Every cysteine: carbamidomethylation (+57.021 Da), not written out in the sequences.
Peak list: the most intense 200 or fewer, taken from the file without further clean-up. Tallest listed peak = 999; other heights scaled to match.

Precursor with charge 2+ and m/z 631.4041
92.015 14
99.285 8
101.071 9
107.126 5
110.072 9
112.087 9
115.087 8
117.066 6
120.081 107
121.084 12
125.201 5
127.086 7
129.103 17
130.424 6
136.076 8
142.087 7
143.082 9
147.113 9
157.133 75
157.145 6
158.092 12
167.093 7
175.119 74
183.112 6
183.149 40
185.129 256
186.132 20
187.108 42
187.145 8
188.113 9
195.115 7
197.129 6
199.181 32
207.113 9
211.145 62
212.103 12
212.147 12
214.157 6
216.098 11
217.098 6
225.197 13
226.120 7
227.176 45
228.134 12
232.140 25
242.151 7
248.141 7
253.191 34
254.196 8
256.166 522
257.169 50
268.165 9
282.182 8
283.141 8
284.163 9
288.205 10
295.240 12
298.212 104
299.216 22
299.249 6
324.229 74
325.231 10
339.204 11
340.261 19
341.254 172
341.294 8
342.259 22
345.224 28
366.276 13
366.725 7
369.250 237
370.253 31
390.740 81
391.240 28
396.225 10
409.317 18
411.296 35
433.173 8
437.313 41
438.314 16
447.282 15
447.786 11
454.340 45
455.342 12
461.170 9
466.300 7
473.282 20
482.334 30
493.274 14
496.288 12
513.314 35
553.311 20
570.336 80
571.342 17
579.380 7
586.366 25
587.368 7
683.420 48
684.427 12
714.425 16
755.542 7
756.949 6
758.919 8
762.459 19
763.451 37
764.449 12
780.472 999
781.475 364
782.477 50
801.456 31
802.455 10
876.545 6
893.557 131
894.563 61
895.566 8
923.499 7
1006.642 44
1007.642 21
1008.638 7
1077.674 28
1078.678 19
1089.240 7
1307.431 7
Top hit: LAALLPLGPGALR
Confidence: near certain, 99%
Chemical formula: C59H104N16O14; Share of listed intensity explained: 84%; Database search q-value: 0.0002; Measured neutral mass: 1260.794 Da; Order taken from the database: L1-A2, P9-A11
Annotated peaks:
ion	m/z
y1 +R	175.12
y2 +L	288.21
y5 +PGA	513.31
y6 +G	570.34
y7 +L	683.42
y8 +P	780.47
y8(2+)	390.74
y9 +L	893.56
y9(2+)	447.28
y10 +L	1006.64
y11 +A	1077.67
b2 +LA	185.13
b3 +A	256.17
b4 +L	369.25
b5 +L	482.33
y1-NH3	158.09
y5-NH3	496.29
y6-NH3	553.31
y8-NH3	763.45
a2	157.13
a4	341.25
a5	454.34
int(AA-CO)	115.09
int(AA)	143.08
int(LP-CO)	183.15
int(LL-CO)	199.18
int(LP)	211.15
int(GPG)	212.10
int(PGA)	226.12
int(LL)	227.18
int(GAL)	242.15
int(PLG)	268.17
int(GPGA)	283.14
int(ALL)	298.21
int(LLP)	324.23
int(PGAL)	339.20
int(LLPL)	437.31
int(PLGPGA)	493.27
immonium R-NH3	112.09
b2 M+1	186.13
int(LP) M+1	212.15
b3 M+1	257.17
int(ALL) M+1	299.22
int(LLP) M+1	325.23
a4 M+1	342.26
b4 M+1	370.25
y8(2+) M+1	391.24
int(LLPL) M+1	438.31
y9(2+) M+1	447.79
a5 M+1	455.34
y6 M+1	571.34
y7 M+1	684.43
y8-NH3 M+1	764.45
y8 M+1	781.48
y8 M+2	782.48
y9 M+1	894.56
y9 M+2	895.57
y10 M+1	1007.64
y10 M+2	1008.64
y11 M+1	1078.68

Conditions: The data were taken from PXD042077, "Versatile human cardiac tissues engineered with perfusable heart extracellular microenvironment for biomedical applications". Species of origin: Sus scrofa domesticus. Porcine hearts decellularized and processed to ECM hydrogel; bottom-up proteomics digestion; LC-MS/MS on Q Exactive HF. The sample: material: decellularized heart extracellular matrix hydrogel. The sample was digested using trypsin. Setup: Q Exactive HF, HCD.